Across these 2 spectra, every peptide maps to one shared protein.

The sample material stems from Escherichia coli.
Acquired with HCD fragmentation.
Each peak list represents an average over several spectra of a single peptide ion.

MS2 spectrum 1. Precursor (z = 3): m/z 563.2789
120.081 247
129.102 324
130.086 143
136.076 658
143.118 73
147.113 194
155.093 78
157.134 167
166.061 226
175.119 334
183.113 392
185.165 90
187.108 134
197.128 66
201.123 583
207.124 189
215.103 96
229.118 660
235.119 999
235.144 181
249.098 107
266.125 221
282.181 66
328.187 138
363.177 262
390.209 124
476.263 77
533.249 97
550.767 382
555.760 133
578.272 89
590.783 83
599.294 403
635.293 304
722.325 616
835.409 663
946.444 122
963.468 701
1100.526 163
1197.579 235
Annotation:
175.119  y_1 +R
390.209  y_3 +SQ
578.272  y_5 +GM
635.293  y_6 +G
722.325  y_7 +S
835.409  y_8 +L
963.468  y_9 +Q
1100.526  y_10 +H
550.767  y_10^2
1197.579  y_11 +P
599.294  y_11^2
229.118  b_2 +LD
328.187  b_3 +V
946.444  y_9-17
590.783  y_11-17^2
201.123  a_2
187.108  int. DV-28
207.124  int. PH-28
215.103  int. DV
235.119  int. PH
266.125  int. HQ
363.177  int. PHQ
476.263  int. PHQL
136.076  imm. Y
Peptide call: LDVYPHQLSGGMSQR
Reliability: 99%
Competing matches: none in contention

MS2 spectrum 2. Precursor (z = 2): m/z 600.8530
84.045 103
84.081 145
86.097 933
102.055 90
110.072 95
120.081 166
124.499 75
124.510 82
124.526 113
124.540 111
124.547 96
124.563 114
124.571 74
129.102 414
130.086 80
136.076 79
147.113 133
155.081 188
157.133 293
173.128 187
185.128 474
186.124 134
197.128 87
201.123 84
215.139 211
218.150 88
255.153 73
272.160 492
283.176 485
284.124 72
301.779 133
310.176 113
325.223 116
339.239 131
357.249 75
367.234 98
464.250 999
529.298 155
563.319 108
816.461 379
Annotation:
310.176  y_2 +KY
464.250  y_4 +PG
563.319  y_5 +V
816.461  y_8 +PGV
185.128  b_2 +LA
272.160  b_3 +S
367.234  b_4-18
157.133  a_2
155.081  int. PG
173.128  int. SL-28
186.124  int. GK
197.128  int. VP
201.123  int. SL
283.176  int. PGK
84.081  imm. K-17
86.097  imm. L/I
136.076  imm. Y
Peptide call: LASLPGVVPGKY
Reliability: 99%
Competing matches: none in contention

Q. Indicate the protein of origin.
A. Dipeptide transport ATP-binding protein DppD (dppD, P0AAG0).

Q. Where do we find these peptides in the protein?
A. LDVYPHQLSGGMSQR (147-161), LASLPGVVPGKY (267-278).

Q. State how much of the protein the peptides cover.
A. The peptides cover 27 of the 327 residues, i.e. 8%.